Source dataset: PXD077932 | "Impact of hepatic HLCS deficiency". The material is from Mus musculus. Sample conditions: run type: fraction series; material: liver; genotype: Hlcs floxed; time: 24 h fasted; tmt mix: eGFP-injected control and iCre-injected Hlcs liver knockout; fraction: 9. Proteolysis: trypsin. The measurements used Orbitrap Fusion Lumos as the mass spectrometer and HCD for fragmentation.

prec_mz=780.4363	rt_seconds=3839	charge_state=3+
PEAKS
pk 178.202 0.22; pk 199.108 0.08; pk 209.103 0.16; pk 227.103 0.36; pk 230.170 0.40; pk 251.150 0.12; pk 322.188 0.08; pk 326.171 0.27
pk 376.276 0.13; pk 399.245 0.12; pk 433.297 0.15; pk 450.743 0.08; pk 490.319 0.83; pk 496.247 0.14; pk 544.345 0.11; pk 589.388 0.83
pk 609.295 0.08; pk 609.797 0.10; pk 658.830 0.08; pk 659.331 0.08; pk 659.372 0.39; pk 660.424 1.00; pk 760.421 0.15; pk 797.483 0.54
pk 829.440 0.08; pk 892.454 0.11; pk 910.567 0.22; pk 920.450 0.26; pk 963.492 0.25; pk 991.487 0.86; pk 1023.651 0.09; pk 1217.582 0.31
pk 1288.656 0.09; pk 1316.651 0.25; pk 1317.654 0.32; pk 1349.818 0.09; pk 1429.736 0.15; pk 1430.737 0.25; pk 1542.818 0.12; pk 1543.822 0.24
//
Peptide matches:
1) K[TMT6plex]WDTC[Carbamidomethyl]APEVILHAVGGK[TMT6plex]: 55%
2) [TMT6plex]-KWDTC[Carbamidomethyl]APEVILHAVGGK[TMT6plex]: 45%
The peaks do not settle the modification site.
Ions assigned (best match): {"PE-CO internal": 199.108, "HA internal": 209.103, "PE internal": 227.103, "intact tag": 230.170, "LH internal": 251.150, "LHA internal": 322.188, "PEV internal": 326.171, "y1": 376.276, "y6²⁺": 399.245, "y2": 433.297, "y3": 490.319, "b6²⁺": 496.247, "b2": 544.345, "y4": 589.388, "b8²⁺": 609.295, "b8²⁺ 13C": 609.797, "b9²⁺": 658.830, "b9²⁺ 13C": 659.331, "b3": 659.372, "y5": 660.424, "b4": 760.421, "y6": 797.483, "a5": 892.454, "y7": 910.567, "b5": 920.450, "a6": 963.492, "b6": 991.487, "y8": 1023.651, "b8": 1217.582, "a9": 1288.656, "b9": 1316.651, "b9 13C": 1317.654, "b10": 1429.736, "b10 13C": 1430.737, "b11": 1542.818}